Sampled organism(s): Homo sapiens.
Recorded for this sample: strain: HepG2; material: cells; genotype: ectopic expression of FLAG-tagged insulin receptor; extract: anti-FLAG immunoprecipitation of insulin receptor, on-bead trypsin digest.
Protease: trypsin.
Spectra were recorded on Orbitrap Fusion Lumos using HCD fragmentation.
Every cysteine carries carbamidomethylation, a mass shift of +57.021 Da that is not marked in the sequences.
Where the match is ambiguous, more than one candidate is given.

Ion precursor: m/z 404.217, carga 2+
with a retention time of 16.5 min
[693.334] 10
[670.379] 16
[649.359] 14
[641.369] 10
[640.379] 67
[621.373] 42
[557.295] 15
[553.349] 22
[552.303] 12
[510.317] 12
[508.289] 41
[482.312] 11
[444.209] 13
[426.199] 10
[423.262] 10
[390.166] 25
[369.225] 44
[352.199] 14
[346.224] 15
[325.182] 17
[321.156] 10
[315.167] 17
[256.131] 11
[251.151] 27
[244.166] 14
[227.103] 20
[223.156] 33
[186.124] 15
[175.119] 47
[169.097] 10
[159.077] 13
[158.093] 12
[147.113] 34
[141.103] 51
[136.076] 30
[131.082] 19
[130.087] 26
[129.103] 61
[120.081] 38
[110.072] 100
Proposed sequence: ASPEYLK [95%]
Mods: none
Molecular formula: C37H58N8O12
Theoretical neutral mass: 806.4174 Da
Bonds covered: 4 of 6
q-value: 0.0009
Organism: Homo sapiens
Observed mass: 806.419 Da
Residues whose order the peaks leave open: A1-S2, Y5-L6
Fragment ions:
[693.334] 10 [?]
[670.379] 16 [?]
[649.359] 14 [y5]
[641.369] 10 [?]
[640.379] 67 [?]
[621.373] 42 [?]
[557.295] 15 [?]
[553.349] 22 [?]
[552.303] 12 [y4]
[510.317] 12 [?]
[508.289] 41 [?]
[482.312] 11 [?]
[444.209] 13 [?]
[426.199] 10 [?]
[423.262] 10 [y3]
[390.166] 25 [?]
[369.225] 44 [?]
[352.199] 14 [?]
[346.224] 15 [?]
[325.182] 17 [y5++]
[321.156] 10 [?]
[315.167] 17 [?]
[256.131] 11 [b3]
[251.151] 27 [?]
[244.166] 14 [?]
[227.103] 20 [?]
[223.156] 33 [?]
[186.124] 15 [?]
[175.119] 47 [?]
[169.097] 10 [?]
[159.077] 13 [b2]
[158.093] 12 [?]
[147.113] 34 [y1]
[141.103] 51 [?]
[136.076] 30 [immonium Y]
[131.082] 19 [a2]
[130.087] 26 [y1-NH3]
[129.103] 61 [y1-H2O]
[120.081] 38 [?]
[110.072] 100 [?]
Looks chimeric with: APSALPPR (2+, m/z 404.74): b2 169.097, y1 175.119, y3 369.225, y4 482.312, y5 553.349, y6 640.379